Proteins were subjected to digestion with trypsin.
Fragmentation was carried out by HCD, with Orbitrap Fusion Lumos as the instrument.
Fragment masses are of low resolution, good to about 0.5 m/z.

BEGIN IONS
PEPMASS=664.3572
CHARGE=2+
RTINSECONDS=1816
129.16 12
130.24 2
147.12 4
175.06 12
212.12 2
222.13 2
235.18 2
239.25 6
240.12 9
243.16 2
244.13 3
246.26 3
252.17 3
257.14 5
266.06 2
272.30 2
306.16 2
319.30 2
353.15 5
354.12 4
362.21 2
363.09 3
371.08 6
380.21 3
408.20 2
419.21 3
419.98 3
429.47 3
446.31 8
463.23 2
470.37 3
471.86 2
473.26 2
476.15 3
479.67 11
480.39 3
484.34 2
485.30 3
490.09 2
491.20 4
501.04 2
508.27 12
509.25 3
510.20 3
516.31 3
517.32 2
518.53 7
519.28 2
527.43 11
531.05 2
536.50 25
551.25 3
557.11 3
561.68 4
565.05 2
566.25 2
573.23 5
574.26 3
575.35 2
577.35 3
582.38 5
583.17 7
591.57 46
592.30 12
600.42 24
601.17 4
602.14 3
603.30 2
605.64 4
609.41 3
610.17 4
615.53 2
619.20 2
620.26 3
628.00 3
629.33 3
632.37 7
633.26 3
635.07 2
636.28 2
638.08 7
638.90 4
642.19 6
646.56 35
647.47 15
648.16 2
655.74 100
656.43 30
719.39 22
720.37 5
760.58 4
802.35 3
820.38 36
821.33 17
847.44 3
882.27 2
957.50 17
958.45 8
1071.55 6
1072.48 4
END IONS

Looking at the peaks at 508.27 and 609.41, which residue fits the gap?
The spacing comes out at 101.14. That corresponds to threonine (T), residue mass 101.05.

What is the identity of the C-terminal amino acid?
Arginine, symbol R.

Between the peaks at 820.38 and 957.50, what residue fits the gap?
Here the gap is 137.12, a match for histidine (H) with its residue mass of 137.06.

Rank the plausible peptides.
#1 KQNHTSSVSIAR: very high

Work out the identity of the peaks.
y1 = 175.06; y2 = 246.26; y4 = 446.31; y6 = 632.37; y7 = 719.39; y8 = 820.38; y9 = 957.50; y9 2+ = 479.67; y10 = 1071.55; y10 2+ = 536.50; y11 2+ = 600.42; b2 = 257.14; b4 = 508.27; b5 = 609.41; y11-H2O 2+ = 591.57; b2-NH3 = 240.12; b3-H2O = 353.15; b4-NH3 = 491.20; b5-NH3 = 592.30; y10-H2O 2+ or y5-H2O = 527.43; parent-H2O 2+ = 655.74; b4 13C = 509.25; y6 13C = 633.26; y7 13C = 720.37; y8 13C = 821.33; y9 13C = 958.45; y10 13C = 1072.48

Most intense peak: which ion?
What appears at m/z 655.74 is parent-H2O 2+, namely the whole peptide after loss of water.